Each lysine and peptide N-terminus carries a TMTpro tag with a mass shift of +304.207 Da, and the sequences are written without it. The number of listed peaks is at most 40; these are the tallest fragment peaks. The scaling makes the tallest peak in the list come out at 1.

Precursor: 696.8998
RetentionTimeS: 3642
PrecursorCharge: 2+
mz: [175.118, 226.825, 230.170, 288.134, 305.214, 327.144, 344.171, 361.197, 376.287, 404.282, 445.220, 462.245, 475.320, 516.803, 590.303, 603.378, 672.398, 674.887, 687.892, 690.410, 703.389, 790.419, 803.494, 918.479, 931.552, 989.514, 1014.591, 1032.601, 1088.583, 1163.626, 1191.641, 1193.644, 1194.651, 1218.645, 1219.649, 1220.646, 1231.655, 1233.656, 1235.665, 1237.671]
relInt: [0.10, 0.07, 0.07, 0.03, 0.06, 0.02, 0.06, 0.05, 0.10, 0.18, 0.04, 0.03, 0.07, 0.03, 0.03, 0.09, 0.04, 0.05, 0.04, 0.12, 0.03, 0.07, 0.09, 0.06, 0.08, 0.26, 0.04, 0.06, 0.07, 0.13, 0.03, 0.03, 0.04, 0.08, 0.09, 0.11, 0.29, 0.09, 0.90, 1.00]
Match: VAQSLQTWR (0.99)
Mass error: +0.3 ppm; Matched intensity: 35%; Bonds covered: 8 of 8; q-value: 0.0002; Measured neutral mass: 1391.785 Da; Stretches of unproven order: none
Fragment assignments:
- 175.12: y1
- 305.21: intact tag
- 344.17: y2-NH3
- 361.20: y2
- 376.29: a1
- 404.28: b1
- 445.22: y3-NH3
- 462.25: y3
- 475.32: b2
- 590.30: y4
- 603.38: b3
- 672.40: b4-H2O
- 687.89: parent-H2O^2
- 690.41: b4
- 703.39: y5
- 790.42: y6
- 803.49: b5
- 918.48: y7
- 931.55: b6
- 989.51: y8
- 1014.59: b7-H2O
- 1032.60: b7

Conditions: enzyme=trypsin. Note that the instrument was Orbitrap Fusion Lumos.